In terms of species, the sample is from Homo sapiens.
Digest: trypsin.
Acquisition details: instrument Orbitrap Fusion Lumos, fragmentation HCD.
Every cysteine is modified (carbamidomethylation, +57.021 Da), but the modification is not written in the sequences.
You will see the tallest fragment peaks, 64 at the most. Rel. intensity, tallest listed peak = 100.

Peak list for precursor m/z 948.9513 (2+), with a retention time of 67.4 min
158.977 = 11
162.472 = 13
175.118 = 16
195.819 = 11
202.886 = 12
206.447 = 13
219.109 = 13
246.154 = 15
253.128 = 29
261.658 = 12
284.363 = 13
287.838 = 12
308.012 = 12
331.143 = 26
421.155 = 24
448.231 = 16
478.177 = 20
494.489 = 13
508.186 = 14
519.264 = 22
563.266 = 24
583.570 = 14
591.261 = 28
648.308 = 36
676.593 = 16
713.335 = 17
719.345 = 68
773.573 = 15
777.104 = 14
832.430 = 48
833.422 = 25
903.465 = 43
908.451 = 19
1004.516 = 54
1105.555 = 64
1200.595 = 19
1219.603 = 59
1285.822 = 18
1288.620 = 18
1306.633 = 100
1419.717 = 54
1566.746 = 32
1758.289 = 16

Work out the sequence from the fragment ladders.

The 2+ precursor ion, m/z 948.9513, has neutral mass 1895.888 Da.

y fragments, read from the C-terminus, starting with one water and one proton (19.018):
y1 175.118: +156.100 = R
y2 246.154: +71.036 = A
y(n) 448.231: +202.077 = a gap that fits A + M, or D + S, or T + T (order open)
y(n) 519.264: +71.033 = A
y(n) 648.308: +129.044 = E
y(n) 719.345: +71.037 = A
y(n) 832.430: +113.085 = L/I
y(n) 903.465: +71.035 = A
y(n) 1004.516: +101.051 = T
y(n) 1105.555: +101.039 = T
y(n) 1219.603: +114.048 = N
y(n) 1306.633: +87.030 = S
y(n) 1419.717: +113.084 = L/I
y(n) 1566.746: +147.029 = M(+15.99)
How far from the last y ion to MH+? 330.15 = an open gap

b series, N-terminal residue first, counted from a proton (1.007):
b(n) 331.143: +330.136 = an open gap
b(n) 478.177: +147.034 = M(+15.99)
b(n) 591.261: +113.084 = L/I

The steps fix <gap 330.136>M[Oxidation]LSNTTALAEA<gap 202.077>AR, where a mass stands for residues that they leave open. I and L are not distinguished.

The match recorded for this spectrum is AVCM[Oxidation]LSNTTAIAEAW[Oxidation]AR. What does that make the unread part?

The gap of 330.136 is AVC[Carbamidomethyl], calculated 330.136.
The gap of 202.077 is W[Oxidation], calculated 202.074.
Whole peptide: calculated 1895.887 Da, measured 1895.888.

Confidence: 90%
Annotated peaks:
1306.633  y12+
719.345  y6+
1105.555  y10+
1219.603  y11+
1004.516  y9+
1419.717  y13+
832.430  y7+
903.465  y8+
648.308  y5+
1566.746  y14+
591.261  b5+
331.143  b3+
563.266  a5+
421.155  int CM[Oxidation]L
519.264  y4+
478.177  b4+
1288.620  y12-H2O+
175.118  y1+
448.231  y3+
246.154  y2+
508.186  int CM[Oxidation]LS